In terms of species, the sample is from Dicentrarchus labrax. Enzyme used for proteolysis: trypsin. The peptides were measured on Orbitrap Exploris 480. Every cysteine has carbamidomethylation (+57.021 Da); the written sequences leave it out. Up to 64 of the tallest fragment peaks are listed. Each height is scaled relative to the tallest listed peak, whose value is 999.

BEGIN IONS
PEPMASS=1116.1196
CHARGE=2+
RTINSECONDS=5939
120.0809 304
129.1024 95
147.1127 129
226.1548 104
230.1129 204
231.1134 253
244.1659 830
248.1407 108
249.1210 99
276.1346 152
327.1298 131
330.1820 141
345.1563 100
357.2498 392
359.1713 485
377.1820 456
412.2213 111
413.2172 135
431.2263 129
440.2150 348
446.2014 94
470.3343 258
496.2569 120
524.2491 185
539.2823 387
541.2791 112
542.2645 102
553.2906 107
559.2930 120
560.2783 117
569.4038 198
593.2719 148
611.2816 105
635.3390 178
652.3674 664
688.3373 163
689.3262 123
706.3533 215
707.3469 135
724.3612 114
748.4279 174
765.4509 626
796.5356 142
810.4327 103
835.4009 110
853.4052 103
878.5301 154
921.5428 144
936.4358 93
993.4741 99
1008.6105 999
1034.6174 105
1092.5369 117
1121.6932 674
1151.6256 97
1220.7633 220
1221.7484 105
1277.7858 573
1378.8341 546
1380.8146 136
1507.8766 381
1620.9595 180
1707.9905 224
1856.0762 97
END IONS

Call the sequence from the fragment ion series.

The precursor at m/z 1116.1196, charge 2+, has a neutral mass of 2230.225 Da.

y series read C-terminus first; origin at water plus a proton (19.018):
y1 147.1127: +128.0949 = K
y2 244.1659: +97.0532 = P
y3 357.2498: +113.0839 = L/I
y4 470.3343: +113.0845 = L/I
y5 569.4038: +99.0695 = V
y7 796.5356: +227.1318 = maybe A + R, or L/I + N, or Q + V; order not shown
y9 1008.6105: +212.0749 = maybe D + P; order not shown
y10 1121.6932: +113.0827 = L/I
y11 1220.7633: +99.0701 = V
y12 1277.7858: +57.0225 = G
y13 1378.8341: +101.0483 = T
y14 1507.8766: +129.0425 = E
y15 1620.9595: +113.0829 = L/I
y16 1707.9905: +87.0310 = S
From the last y ion up to MH+: 523.24 = a gap, not read here

b ladder, starting at 1.007 for a proton, read from the N-terminus:
b2 249.1210: +248.1137 = maybe F + T; order not shown
b3 377.1820: +128.0610 = Q
b4 524.2491: +147.0671 = F
b5 611.2816: +87.0325 = S
b6 724.3612: +113.0796 = L/I
b7 853.4052: +129.0440 = E

Putting the steps together: <248.1137>QFSLETGVL<212.0749><227.1318>VLLPK. This is not a full sequence. L = Leu or Ile.

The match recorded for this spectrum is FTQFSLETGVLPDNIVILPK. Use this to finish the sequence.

FT weighs 248.116, for the gap of 248.1137.
PD weighs 212.080, for the gap of 212.0749.
NI weighs 227.127, for the gap of 227.1318.
Total: 2230.225 Da calculated, 2230.225 Da from the precursor.

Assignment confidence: 0.99
Marked peaks:
| m/z | ion |
|---|---|
| 1008.6105 | y9 |
| 244.1659 | y2 |
| 1121.6932 | y10 |
| 652.3674 | internal-PDNIVI |
| 1277.7858 | y12 |
| 1378.8341 | y13 |
| 359.1713 | b3-H2O |
| 377.1820 | b3 |
| 357.2498 | y3 |
| 539.2823 | internal-PDNIV |
| 1507.8766 | y14 |
| 440.2150 | internal-LPDN |
| 120.0809 | F immonium |
| 470.3343 | y4 |
| 231.1134 | b2-H2O |
| 1707.9905 | y16 |
| 1220.7633 | y11 |
| 706.3533 | b6-H2O |
| 230.1129 | internal-TQ |
| 569.4038 | y5 |
| 524.2491 | b4 |
| 1620.9595 | y15 |
| 276.1346 | internal-QF |
| 593.2719 | b5-H2O |
| 796.5356 | y7 |
| 707.3469 | b6-NH3 |
| 327.1298 | internal-PDN |
| 147.1127 | y1 |
| 496.2569 | a4 |
| 1092.5369 | b10-H2O |
| 724.3612 | b6 |
| 835.4009 | b7-H2O |
| 248.1407 | internal-QF-CO |
| 611.2816 | b5 |
| 226.1548 | y2-H2O |
| 853.4052 | b7 |
| 249.1210 | b2 |
| 993.4741 | b9-H2O |
| 129.1024 | y1-H2O |